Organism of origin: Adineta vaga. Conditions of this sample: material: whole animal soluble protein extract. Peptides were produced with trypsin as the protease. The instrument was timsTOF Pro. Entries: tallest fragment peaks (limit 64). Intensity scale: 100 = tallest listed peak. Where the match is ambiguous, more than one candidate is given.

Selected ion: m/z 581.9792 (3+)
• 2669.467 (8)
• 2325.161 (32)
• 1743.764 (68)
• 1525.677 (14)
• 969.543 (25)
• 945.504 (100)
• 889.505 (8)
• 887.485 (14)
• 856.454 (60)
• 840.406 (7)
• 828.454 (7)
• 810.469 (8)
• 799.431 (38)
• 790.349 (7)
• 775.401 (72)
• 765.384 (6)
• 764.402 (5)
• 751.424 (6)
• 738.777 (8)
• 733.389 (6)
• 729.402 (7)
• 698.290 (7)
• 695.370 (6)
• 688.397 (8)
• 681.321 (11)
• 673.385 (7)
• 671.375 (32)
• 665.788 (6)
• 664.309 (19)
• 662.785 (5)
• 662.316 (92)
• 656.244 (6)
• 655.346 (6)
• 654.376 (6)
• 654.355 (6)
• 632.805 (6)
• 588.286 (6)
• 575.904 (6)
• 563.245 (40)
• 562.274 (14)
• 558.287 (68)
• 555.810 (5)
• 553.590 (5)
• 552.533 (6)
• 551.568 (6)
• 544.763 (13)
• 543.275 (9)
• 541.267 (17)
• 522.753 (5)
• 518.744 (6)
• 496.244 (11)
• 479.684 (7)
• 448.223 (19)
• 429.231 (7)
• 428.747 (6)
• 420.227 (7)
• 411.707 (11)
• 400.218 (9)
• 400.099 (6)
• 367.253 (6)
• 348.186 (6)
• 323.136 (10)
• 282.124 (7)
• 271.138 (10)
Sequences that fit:
1. KDSINLQGLIVDWDK [0.99]
Formula: C78H126N20O25
Calculated monoisotopic mass: 1742.9203 Da
Precursor error: -2.6 ppm
Intensity explained: 58%
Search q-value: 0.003
Measured neutral mass: 1742.916 Da
Order not shown by the fragments: K1-N5, W13-K15
Peak annotations:
• 2669.467 (8) (?)
• 2325.161 (32) (?)
• 1743.764 (68) (?)
• 1525.677 (14) (?)
• 969.543 (25) (b9)
• 945.504 (100) (y8)
• 889.505 (8) (?)
• 887.485 (14) (?)
• 856.454 (60) (b8)
• 840.406 (7) (?)
• 828.454 (7) (a8)
• 810.469 (8) (?)
• 799.431 (38) (b7)
• 790.349 (7) (?)
• 775.401 (72) (y6)
• 765.384 (6) (?)
• 764.402 (5) (?)
• 751.424 (6) (?)
• 738.777 (8) (?)
• 733.389 (6) (b13-NH3^2)
• 729.402 (7) (?)
• 698.290 (7) (?)
• 695.370 (6) (?)
• 688.397 (8) (?)
• 681.321 (11) (?)
• 673.385 (7) (?)
• 671.375 (32) (b6)
• 665.788 (6) (?)
• 664.309 (19) (?)
• 662.785 (5) (?)
• 662.316 (92) (y5)
• 656.244 (6) (?)
• 655.346 (6) (?)
• 654.376 (6) (?)
• 654.355 (6) (b6-NH3)
• 632.805 (6) (?)
• 588.286 (6) (?)
• 575.904 (6) (?)
• 563.245 (40) (y4)
• 562.274 (14) (?)
• 558.287 (68) (b5)
• 555.810 (5) (?)
• 553.590 (5) (?)
• 552.533 (6) (?)
• 551.568 (6) (?)
• 544.763 (13) (?)
• 543.275 (9) (?)
• 541.267 (17) (b5-NH3)
• 522.753 (5) (?)
• 518.744 (6) (?)
• 496.244 (11) (?)
• 479.684 (7) (?)
• 448.223 (19) (y3)
• 429.231 (7) (?)
• 428.747 (6) (?)
• 420.227 (7) (?)
• 411.707 (11) (?)
• 400.218 (9) (b7^2)
• 400.099 (6) (?)
• 367.253 (6) (?)
• 348.186 (6) (?)
• 323.136 (10) (?)
• 282.124 (7) (y4^2)
• 271.138 (10) (b5-NH3^2)